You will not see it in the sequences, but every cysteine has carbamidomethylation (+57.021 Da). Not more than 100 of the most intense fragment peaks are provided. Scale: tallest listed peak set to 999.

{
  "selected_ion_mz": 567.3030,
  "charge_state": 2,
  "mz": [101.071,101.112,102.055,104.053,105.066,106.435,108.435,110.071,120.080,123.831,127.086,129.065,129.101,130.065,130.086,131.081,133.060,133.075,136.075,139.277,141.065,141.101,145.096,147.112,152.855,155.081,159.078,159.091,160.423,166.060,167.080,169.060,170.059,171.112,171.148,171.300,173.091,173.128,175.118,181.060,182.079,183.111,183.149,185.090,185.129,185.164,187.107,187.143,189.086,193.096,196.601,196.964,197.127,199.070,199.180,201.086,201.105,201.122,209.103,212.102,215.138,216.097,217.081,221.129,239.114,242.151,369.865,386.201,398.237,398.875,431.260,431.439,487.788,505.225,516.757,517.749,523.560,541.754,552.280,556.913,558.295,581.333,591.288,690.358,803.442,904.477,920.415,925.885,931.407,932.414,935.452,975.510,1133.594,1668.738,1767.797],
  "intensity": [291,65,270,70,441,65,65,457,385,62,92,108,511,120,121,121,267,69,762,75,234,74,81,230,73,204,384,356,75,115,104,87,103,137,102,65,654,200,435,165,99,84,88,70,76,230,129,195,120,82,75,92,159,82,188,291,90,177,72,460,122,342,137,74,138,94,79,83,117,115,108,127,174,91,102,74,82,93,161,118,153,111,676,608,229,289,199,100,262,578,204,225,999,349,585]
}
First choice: GTATIVCVANK, 0.99
Monoisotopic mass: 1132.5910 Da
Precursor error: +0.4 ppm
Intensity explained: 28%
Backbone bonds with an ion: 7 of 10
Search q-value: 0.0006
Measured neutral mass: 1132.591 Da
Ion assignments: {"129.101": "y1-H2O", "130.086": "y1-NH3", "131.081": "a2", "141.065": "b2-H2O", "147.112": "y1", "159.078": "b2", "212.102": "b3-H2O", "431.260": "y4", "558.295": "p-H2O++", "591.288": "y5", "690.358": "y6", "803.442": "y7", "904.477": "y8", "975.510": "y9", "1133.594": "p"}

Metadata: Species of origin: Homo sapiens. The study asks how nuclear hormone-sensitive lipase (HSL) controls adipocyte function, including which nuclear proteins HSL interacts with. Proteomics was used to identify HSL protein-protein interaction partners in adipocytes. Peptides were produced with trypsin as the protease. The instrument was Q Exactive. Charge deconvolution was applied to those fragments whose charge was readable.